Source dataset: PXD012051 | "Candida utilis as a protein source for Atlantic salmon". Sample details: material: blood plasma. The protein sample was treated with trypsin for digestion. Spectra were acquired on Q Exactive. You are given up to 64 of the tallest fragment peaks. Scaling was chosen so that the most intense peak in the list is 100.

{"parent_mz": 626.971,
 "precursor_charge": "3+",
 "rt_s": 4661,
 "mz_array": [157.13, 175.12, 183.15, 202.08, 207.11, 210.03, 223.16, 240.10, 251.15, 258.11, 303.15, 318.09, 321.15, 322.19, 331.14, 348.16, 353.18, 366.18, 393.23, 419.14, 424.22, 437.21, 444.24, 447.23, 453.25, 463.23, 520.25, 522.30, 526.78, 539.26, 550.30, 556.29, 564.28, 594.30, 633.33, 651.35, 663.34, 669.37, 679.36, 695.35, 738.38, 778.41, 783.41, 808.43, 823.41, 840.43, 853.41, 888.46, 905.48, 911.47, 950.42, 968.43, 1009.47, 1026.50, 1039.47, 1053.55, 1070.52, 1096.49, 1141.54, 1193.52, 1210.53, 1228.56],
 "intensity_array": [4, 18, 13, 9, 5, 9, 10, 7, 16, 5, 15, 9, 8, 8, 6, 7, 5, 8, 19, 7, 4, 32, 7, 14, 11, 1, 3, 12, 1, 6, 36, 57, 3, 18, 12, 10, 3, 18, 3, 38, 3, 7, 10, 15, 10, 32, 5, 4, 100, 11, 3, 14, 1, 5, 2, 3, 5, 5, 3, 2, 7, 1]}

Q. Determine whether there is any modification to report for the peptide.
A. None to report.

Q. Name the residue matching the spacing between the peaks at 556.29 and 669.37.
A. The observed gap, 113.08, agrees with the residue mass of leucine or isoleucine (L/I), 113.08.

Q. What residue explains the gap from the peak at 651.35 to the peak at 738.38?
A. Observed difference: 87.03. Matching residue: serine (S). Residue mass: 87.03.

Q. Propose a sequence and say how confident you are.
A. HLDAITSDDAGNIYAFR
Posterior probability: 99%

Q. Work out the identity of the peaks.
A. 175.12 (y1); 223.16 (a2); 251.15 (b2); 318.09 (internal SDD); 322.19 (y2); 348.16 (b3-H2O); 366.18 (b3); 393.23 (y3); 419.14 (internal TSDD); 437.21 (b4); 522.30 (a5); 539.26 (y4-NH3); 550.30 (b5); 556.29 (y4); 633.33 (b6-H2O); 651.35 (b6); 669.37 (y5); 738.38 (b7); 783.41 (y6); 823.41 (y7-NH3); 840.43 (y7); 853.41 (b8); 911.47 (y8); 950.42 (b9-H2O); 968.43 (b9); 1009.47 (y9-NH3); 1026.50 (y9); 1039.47 (b10); 1096.49 (b11); 1141.54 (y10); 1210.53 (b12); 1228.56 (y11)

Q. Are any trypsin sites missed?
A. Missed sites: 0.

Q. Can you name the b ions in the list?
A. b2, b3, b4, b5, b6, b7, b8, b9, b10, b11 and b12.

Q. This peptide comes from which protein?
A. Hemopexin (hpxa, A0A1S3PQV6), residues 263 to 279.

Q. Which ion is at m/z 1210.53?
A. Identity of m/z 1210.53: b12 - the first 12 residues (HLDAITSDDAGN), charge 1+.